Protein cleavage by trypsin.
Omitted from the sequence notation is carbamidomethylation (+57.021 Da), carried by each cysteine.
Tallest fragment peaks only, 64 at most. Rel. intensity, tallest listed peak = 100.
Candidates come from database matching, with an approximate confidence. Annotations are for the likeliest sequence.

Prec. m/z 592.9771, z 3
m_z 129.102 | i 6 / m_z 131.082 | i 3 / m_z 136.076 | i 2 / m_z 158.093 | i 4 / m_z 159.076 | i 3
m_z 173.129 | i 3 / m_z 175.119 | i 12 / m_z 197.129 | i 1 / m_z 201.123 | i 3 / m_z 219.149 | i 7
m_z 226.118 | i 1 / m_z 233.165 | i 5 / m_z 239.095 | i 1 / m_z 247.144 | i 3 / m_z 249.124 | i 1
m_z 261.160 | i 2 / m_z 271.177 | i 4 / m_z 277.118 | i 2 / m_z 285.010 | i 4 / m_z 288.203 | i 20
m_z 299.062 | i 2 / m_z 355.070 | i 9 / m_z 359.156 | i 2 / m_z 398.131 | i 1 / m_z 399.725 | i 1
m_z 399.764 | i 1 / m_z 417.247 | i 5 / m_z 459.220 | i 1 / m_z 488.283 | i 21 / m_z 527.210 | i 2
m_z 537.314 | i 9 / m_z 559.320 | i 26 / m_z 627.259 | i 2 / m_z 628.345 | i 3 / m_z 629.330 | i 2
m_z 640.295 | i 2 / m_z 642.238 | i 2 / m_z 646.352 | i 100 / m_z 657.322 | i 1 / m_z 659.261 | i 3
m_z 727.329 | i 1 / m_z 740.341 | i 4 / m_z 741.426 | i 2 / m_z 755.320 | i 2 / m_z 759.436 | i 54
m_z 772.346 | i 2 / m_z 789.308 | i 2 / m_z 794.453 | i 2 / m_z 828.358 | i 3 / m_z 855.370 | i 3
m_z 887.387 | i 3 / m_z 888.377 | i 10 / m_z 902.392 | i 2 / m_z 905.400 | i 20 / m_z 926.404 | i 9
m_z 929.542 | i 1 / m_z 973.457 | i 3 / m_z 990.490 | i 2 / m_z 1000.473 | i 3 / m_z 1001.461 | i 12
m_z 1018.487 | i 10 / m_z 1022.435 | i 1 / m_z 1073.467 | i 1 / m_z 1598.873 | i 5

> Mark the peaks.
| m/z | ion |
|---|---|
| 646.352 | y6 |
| 759.436 | y7 |
| 559.320 | y5 |
| 488.283 | y4 |
| 905.400 | b8 |
| 288.203 | y2 |
| 175.119 | y1 |
| 1001.461 | b9-NH3 |
| 1018.487 | b9 |
| 888.377 | b8-NH3 |
| 219.149 | a2 |
| 417.247 | y3 |
| 158.093 | y1-NH3 |
| 271.177 | y2-NH3 |
| 1000.473 | b9-H2O |
| 131.082 | internal SA-CO |
| 159.076 | internal SA |
| 201.123 | internal IS |
| 887.387 | b8-H2O |
| 247.144 | b2 |
| 173.129 | internal IS-CO |
| 628.345 | y6-H2O |
| 990.490 | a9 |
| 741.426 | y7-H2O |
| 359.156 | b6-NH3 2+ |
| 629.330 | y6-NH3 |
| 929.542 | y9 |

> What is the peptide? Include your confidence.
VFDKEDNGLISAAELR
Reliability: secure

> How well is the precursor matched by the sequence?
Calc. m/z 592.9757, error +2.3 ppm.

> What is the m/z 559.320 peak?
m/z 559.320 is assigned as y5, that is, the last 5 residues (AAELR), charge 1+.

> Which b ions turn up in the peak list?
b2, b8 and b9.